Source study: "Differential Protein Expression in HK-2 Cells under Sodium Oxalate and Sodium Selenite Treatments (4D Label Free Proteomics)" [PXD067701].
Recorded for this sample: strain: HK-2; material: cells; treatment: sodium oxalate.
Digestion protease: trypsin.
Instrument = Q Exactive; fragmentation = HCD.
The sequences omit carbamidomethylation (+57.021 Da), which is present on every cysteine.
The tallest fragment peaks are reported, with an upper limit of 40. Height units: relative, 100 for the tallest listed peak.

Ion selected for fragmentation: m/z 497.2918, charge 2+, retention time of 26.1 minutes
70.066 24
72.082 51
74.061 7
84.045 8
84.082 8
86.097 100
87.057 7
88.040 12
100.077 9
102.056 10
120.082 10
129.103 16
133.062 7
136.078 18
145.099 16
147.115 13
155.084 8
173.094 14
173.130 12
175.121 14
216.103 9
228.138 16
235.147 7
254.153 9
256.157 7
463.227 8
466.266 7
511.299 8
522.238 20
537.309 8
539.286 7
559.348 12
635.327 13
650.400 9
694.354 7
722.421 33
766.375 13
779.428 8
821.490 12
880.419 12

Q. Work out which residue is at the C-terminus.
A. Lysine, written K.

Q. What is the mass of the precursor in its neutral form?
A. That works out to 992.569 Da: (m/z − 1.00728) × 2.

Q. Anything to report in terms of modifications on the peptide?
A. No.

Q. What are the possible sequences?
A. ATVYVEAIK [0.99]

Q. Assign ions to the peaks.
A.
m/z 147.12: y(1)
m/z 559.35: y(5)
m/z 722.42: y(6)
m/z 821.49: y(7)
m/z 173.09: b(2)
m/z 129.10: y(1)-18
m/z 155.08: b(2)-18
m/z 254.15: b(3)-18
m/z 145.10: a(2)
m/z 463.23: YVEA internal
m/z 72.08: V immonium
m/z 74.06: T immonium
m/z 84.05: E-18 immonium
m/z 84.08: K-17 immonium
m/z 86.10: L/I immonium
m/z 102.06: E immonium
m/z 136.08: Y immonium

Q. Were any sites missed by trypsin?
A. No missed sites.

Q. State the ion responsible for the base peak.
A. Ion L/I immonium is the peak at m/z 86.097: the immonium ion of leucine or isoleucine.

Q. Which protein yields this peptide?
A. Apolipoprotein A-I (APOA1, P15497, Bos taurus), residues 38 to 46.